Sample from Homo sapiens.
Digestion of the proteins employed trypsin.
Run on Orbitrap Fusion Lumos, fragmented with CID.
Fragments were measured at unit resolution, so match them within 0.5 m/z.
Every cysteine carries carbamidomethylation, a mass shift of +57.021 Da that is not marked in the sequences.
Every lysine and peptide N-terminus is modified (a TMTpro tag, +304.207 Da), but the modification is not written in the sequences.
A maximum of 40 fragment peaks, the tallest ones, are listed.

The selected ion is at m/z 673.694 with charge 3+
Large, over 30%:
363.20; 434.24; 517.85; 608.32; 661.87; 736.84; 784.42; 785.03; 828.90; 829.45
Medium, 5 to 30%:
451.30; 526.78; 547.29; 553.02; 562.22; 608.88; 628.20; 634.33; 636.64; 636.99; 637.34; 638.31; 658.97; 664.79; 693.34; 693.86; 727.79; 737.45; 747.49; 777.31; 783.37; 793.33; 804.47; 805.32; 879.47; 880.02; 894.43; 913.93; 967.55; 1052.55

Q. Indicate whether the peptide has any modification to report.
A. None.

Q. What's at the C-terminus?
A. R (arginine).

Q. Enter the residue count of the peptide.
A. A total of 16 residues.

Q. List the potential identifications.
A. FVDEGSLYGLSIATSR
Probability: 0.99
Alternative assignments: none found

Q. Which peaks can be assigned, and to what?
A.
363.20  y3
434.24  y4
547.29  y5
634.33  y6
747.49  y7
804.47  y8
967.55  y9
784.42  y15++
1052.55  b7
608.32  b8++
636.99  b9++
693.34  b10++
736.84  b11++
793.33  b12++
828.90  b13++
879.47  b14++
913.93  b15-H2O++
805.32  y8 isotope

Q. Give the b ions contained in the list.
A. b7, b8, b9, b10, b11, b12, b13 and b14.

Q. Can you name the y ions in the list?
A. y3, y4, y5, y6, y7, y8, y9 and y15.

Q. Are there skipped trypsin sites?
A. No.